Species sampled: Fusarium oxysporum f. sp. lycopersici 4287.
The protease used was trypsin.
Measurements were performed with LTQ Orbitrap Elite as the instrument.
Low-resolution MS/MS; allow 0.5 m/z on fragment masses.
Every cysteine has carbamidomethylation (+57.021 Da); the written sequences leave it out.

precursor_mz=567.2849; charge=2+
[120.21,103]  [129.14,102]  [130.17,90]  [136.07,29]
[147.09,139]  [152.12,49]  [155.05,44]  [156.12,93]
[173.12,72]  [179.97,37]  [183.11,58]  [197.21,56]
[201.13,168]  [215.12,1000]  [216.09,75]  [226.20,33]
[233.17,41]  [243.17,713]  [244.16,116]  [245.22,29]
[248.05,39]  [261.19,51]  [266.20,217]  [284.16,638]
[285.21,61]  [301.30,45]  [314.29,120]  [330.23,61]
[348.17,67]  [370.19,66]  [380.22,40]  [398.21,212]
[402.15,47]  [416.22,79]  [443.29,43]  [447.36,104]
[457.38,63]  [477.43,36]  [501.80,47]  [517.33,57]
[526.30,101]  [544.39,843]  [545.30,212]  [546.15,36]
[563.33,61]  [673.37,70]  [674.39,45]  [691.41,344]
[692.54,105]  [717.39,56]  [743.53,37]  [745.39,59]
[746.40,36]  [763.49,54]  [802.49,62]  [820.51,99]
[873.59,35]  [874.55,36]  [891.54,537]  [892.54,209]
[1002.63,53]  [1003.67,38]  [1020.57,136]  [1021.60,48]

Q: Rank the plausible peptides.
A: LEAEFPYHK
Confidence: near certain

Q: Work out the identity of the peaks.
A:
  147.09 y1
  284.16 y2
  447.36 y3
  544.39 y4
  691.41 y5
  820.51 y6
  891.54 y7
  1020.57 y8
  243.17 b2
  314.29 b3
  443.29 b4
  129.14 y1-H2O
  266.20 y2-H2O
  802.49 y6-H2O
  873.59 y7-H2O
  874.55 y7-NH3
  1002.63 y8-H2O
  215.12 a2
  120.21 immonium F
  136.07 immonium Y
  545.30 y4 13C
  692.54 y5 13C
  892.54 y7 13C
  1003.67 y8-H2O 13C
  1021.60 y8 13C